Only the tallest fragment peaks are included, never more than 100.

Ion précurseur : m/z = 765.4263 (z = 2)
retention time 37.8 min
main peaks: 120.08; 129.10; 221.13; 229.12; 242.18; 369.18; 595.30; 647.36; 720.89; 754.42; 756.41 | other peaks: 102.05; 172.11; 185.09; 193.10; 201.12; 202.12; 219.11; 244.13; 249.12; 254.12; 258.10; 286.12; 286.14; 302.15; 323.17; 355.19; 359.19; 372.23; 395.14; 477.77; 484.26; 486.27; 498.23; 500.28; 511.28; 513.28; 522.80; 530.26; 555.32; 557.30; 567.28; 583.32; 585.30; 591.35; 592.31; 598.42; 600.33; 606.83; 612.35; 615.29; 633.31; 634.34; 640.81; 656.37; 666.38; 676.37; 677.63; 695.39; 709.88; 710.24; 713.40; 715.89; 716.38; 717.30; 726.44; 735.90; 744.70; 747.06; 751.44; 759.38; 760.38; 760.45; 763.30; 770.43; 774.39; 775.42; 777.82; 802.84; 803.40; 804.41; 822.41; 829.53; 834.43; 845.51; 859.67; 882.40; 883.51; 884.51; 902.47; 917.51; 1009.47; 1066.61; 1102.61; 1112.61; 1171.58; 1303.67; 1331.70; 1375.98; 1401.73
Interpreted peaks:
y4	500.28
y11	1401.73
b2	242.18
b5	656.37
b6	770.43
prec-H2O++	756.41
imm. F	120.08
Hits:
* KLDLWNFLDIPR	good
Chemical formula: C73H112N18O18
Error: -1.4 ppm
Share of listed intensity explained: 13%
Backbone bonds with an ion: 5 of 11
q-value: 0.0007
From protein: Rho guanine nucleotide exchange factor 3 (ARHGEF3, Q9NR81)
Residues: 249-260
Measured neutral mass: 1528.838 Da

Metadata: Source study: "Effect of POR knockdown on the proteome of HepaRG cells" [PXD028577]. The specimen is from Homo sapiens. Proteomic effects of CRISPR/Cas9-mediated POR knockdown in the human hepatic cell line HepaRG were studied. Two independent POR knockdown lines were compared with a vector control line using label-free LC-MS/MS, with three biological replicates each. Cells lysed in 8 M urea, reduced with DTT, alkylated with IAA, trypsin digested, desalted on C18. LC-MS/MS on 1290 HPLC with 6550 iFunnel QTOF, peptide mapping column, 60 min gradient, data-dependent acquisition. Protease used: trypsin. The instrument in this experiment was 6550 iFunnel Q-TOF LC/MS.